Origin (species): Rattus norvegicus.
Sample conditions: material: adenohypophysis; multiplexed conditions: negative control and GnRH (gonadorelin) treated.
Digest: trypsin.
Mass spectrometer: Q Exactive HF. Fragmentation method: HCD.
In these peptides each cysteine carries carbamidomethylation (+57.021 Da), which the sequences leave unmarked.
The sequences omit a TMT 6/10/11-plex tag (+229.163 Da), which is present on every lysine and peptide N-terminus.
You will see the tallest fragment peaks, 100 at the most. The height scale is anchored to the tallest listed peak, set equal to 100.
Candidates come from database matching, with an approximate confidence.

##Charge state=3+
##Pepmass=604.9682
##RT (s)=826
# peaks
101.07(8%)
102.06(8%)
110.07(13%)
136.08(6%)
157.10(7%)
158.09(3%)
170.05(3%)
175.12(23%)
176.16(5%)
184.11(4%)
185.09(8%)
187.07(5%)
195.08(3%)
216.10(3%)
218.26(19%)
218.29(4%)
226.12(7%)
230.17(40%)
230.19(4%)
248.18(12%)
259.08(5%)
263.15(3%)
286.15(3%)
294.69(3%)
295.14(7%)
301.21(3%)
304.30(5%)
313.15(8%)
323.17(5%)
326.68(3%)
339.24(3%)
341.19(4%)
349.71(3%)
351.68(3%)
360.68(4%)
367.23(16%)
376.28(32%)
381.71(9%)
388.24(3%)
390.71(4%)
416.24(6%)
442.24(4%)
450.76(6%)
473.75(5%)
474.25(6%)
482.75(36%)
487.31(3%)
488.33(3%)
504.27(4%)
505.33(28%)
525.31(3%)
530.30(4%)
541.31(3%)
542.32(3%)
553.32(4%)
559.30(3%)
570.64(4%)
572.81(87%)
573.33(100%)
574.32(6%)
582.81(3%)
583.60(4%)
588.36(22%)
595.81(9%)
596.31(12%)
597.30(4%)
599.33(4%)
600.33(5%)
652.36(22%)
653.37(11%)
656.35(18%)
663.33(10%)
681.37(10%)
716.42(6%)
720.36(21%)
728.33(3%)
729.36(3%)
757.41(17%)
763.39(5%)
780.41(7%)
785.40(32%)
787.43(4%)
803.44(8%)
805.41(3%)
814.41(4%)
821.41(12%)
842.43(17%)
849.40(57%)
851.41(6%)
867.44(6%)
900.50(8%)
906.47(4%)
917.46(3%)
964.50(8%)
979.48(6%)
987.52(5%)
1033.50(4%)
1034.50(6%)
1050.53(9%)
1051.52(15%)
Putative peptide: GAM[Oxidation]TGGEPSQM[Oxidation]EK
Certainty: almost certain, 99%
Other candidates: n/a
Modifications: oxidation on M3 and oxidation on M11
Formula: C68[13C]8H127N17[15N]2O27S2
Theoretical neutral mass: 1811.8799 Da
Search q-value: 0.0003
Residues whose order the peaks leave open: G1-A2, M3-G5
Interpreted peaks: {"y1": 376.28, "y2": 505.33, "y3": 652.36, "y3²⁺": 326.68, "y4": 780.41, "y4²⁺": 390.71, "y5": 867.44, "y6": 964.50, "y6²⁺": 482.75, "y11²⁺": 728.33, "b5": 663.33, "b6": 720.36, "b7": 849.40, "y2-H2O": 487.31, "y3-CH4SO": 588.36, "y4-NH3": 763.39, "y4-H2O²⁺": 381.71, "y5-CH4SO": 803.44, "y6-CH4SO": 900.50, "y6-CH4SO²⁺": 450.76, "y6-H2O²⁺": 473.75, "y6-NH3²⁺": 474.25, "b5-CH4SO": 599.33, "b7-CH4SO": 785.40, "a7": 821.41, "internal TGG": 216.10, "internal PSQ-H2O": 295.14, "internal PSQ": 313.15, "immonium Q": 101.07, "immonium E": 102.06, "cleaved tag": 230.17}